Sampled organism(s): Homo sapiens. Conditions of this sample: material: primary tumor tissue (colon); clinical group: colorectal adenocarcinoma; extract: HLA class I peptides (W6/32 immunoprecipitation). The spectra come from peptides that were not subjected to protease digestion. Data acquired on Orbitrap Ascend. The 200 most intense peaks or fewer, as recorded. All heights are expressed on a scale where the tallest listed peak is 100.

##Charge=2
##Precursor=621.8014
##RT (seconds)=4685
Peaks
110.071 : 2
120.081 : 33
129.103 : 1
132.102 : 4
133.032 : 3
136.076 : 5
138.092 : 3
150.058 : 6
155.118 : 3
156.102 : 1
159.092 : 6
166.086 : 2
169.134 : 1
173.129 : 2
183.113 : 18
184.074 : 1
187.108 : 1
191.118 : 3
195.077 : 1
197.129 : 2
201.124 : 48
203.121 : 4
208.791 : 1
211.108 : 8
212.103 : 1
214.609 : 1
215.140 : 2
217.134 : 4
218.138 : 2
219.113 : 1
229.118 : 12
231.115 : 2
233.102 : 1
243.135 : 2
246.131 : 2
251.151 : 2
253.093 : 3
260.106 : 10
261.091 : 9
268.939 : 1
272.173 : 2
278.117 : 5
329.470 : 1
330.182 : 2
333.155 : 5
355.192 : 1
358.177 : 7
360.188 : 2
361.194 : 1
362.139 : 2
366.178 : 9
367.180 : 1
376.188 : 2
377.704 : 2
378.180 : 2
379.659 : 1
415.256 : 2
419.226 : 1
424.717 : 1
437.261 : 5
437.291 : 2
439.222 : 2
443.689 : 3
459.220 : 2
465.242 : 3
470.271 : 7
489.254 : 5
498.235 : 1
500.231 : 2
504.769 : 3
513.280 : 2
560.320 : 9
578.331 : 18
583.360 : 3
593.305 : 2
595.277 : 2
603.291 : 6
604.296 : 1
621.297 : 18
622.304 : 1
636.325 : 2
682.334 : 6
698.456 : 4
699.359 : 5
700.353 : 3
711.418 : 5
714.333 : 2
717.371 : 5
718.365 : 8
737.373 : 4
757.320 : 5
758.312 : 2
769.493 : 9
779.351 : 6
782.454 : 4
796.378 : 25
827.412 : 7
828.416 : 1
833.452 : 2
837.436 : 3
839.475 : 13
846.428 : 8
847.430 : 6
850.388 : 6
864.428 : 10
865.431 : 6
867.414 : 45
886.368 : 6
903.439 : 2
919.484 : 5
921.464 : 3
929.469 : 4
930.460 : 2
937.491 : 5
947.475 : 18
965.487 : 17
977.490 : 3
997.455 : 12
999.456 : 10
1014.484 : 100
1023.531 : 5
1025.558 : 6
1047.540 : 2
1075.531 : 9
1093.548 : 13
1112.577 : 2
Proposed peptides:
  EVFANRFTQM [99%]
Molecular formula: C55H83N15O16S
Theoretical neutral mass: 1241.5863 Da
Explained intensity: 57%
Backbone bonds with an ion: 7 of 9
Precursor neutral mass: 1241.588 Da
Peak annotations: y1 +M at 150.058, y2 +Q at 278.117, y5 +RFT at 682.334, y6 +N at 796.378, y7 +A at 867.414, y8 +F at 1014.484, b2 +EV at 229.118, b3 +F at 376.188, b6 +ANR at 717.371, b8 +FT at 965.487, b9 +Q at 1093.548, y2-18 at 260.106, y2-17 at 261.091, y3-17 at 362.139, y5-17^2+ at 333.155, y6-17 at 779.351, y7-17 at 850.388, y8-17 at 997.455, b2-18 at 211.108, b3-18 at 358.177, b6-18 at 699.359, b7-18 at 846.428, b8-18 at 947.475, b9-18 at 1075.531, a2 at 201.124, a8 at 937.491, int(FA-28) at 191.118, int(FA) at 219.113, int(FANR) at 489.254, imm(F) at 120.081, b7-18 13C at 847.430